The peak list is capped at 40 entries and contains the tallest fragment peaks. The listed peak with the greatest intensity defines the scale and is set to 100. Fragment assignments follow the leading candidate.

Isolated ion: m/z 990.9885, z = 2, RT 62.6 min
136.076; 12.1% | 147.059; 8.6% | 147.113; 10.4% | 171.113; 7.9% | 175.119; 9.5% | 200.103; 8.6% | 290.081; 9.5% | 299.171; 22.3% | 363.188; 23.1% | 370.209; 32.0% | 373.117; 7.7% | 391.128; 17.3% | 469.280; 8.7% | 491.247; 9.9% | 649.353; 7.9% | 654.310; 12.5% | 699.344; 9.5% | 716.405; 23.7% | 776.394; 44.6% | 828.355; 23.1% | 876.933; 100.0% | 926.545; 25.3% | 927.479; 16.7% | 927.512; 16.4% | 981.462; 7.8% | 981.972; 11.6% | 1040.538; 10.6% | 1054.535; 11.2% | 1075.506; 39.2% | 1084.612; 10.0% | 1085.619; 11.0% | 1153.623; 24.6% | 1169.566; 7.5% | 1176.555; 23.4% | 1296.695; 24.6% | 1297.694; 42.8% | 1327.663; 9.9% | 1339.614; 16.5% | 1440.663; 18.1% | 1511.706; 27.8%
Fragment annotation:
| m/z | ion |
|---|---|
| 147.113 | y1 |
| 363.188 | y3 |
| 491.247 | y4 |
| 654.310 | y5 |
| 828.355 | y6 |
| 1054.535 | y8 |
| 876.933 | y14^2 |
| 1040.538 | b9 |
| 1153.623 | b10 |
| 1327.663 | b11 |
| 136.076 | immonium Y |
First choice: IDLRNEADLIC(pam)YQSEK
Match confidence: 0.90
Other candidates: none
Modified residues: propionamide on C11; Molecular formula: C84H137N23O30S; Bonds covered: 8 of 15; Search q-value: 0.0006; Taxon: Ectocarpus siliculosus; Residues whose order the peaks leave open: I1-D2, L3-D8, S14-E15
Probably mixed in: VAQAVATYTPSDPVEFER (2+), giving b2 171.113, y1 175.119, b3 299.171, b4 370.209, b5 469.280, y6 776.394, y9 1075.506, y10 1176.555, y11 1339.614, y12 1440.663, y13 1511.706

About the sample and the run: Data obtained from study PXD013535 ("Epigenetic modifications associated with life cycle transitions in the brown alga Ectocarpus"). Sample organism: Ectocarpus siliculosus. Peptides were produced with trypsin as the protease. For these measurements the instrument was Q Exactive HF-X and fragmentation was done by HCD.